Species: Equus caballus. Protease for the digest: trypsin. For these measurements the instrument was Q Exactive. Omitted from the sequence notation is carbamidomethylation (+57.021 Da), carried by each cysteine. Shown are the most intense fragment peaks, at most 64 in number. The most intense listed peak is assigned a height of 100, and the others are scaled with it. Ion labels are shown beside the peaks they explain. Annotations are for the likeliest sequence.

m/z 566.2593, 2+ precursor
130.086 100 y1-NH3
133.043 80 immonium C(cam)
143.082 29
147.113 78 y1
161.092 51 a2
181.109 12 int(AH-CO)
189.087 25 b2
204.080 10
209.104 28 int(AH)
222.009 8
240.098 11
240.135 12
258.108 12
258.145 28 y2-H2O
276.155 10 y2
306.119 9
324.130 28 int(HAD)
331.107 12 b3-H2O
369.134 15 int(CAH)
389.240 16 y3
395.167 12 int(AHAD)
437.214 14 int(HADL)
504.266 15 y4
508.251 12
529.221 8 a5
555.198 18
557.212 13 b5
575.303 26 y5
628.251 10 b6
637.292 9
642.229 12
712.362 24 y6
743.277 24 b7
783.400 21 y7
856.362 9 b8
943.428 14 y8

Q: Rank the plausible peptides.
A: TSCAHADLEK
Confidence: very strong
Alternatives: nothing close

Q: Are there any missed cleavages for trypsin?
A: Missed cleavages: none.